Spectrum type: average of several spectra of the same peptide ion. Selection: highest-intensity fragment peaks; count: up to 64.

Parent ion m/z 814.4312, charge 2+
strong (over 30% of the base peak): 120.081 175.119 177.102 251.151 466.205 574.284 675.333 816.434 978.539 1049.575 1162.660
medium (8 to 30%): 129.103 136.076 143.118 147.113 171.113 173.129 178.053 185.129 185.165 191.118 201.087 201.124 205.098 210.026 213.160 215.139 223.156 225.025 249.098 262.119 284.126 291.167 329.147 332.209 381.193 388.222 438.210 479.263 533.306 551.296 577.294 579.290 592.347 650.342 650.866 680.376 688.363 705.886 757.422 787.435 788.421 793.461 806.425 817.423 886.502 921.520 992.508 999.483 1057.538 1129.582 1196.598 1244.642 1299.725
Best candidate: AEQHLAGQIFSGLTR (0.99)
Formula: C71H114N22O22
Calculated monoisotopic mass: 1626.8478 Da
Intensity explained: 37%
Cleavages seen: 10 of 14
Protein: Uncharacterized protein YbaE (ybaE, P46890)
Location: 143-157
Species: Escherichia coli
Stretches of unproven order: A1-E2, S11-T14
Explained peaks:
ion	m/z
y1	175.119
y5	533.306
y6	680.376
y7	793.461
y8	921.520
y9	978.539
y10	1049.575
y11	1162.660
y12	1299.725
b2	201.087
b3	329.147
b4	466.205
b5	579.290
y13-NH3²⁺	705.886
a4	438.210
a5	551.296
F immonium	120.081

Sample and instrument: Sample from Escherichia coli. Fragmentation was done with HCD.